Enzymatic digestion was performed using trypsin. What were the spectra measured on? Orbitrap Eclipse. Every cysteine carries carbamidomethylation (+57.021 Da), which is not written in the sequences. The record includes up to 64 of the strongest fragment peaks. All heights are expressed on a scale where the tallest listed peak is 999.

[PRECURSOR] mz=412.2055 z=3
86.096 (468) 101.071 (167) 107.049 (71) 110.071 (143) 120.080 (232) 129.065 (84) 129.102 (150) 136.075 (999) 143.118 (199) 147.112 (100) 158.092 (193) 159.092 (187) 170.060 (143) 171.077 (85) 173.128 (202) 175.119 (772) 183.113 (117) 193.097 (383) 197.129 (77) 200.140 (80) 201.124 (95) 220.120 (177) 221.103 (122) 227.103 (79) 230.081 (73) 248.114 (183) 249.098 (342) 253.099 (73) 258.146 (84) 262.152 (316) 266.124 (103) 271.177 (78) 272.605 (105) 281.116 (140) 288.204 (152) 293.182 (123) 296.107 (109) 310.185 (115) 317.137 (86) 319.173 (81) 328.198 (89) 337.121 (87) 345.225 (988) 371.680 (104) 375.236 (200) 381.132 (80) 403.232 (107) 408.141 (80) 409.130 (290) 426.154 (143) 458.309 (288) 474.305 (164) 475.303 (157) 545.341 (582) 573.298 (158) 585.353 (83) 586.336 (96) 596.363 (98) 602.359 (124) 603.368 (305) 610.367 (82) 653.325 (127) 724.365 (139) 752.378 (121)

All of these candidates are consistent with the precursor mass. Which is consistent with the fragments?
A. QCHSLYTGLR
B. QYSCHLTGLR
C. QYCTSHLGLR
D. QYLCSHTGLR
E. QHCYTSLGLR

Option E, QHCYTSLGLR. Number of matched b and y ions: 4 for A, 3 for B, 4 for C, 3 for D and 7 for E.

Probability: 0.99
Fragment ions:
* 136.075 = immonium Y
* 345.225 = y3
* 175.119 = y1
* 545.341 = y5
* 86.096 = immonium L/I
* 249.098 = b2-NH3
* 409.130 = b3-NH3
* 458.309 = y4
* 173.128 = int SL-CO
* 158.092 = y1-NH3
* 248.114 = b2-H2O
* 101.071 = a1
* 288.204 = y2
* 110.071 = immonium H
* 426.154 = b3
* 183.113 = int SL-H2O
* 266.124 = b2
* 201.124 = int SL
* 328.198 = y3-NH3
* 337.121 = b5-NH3++
* 258.146 = int SLG
* 408.141 = b3-H2O
* 271.177 = y2-NH3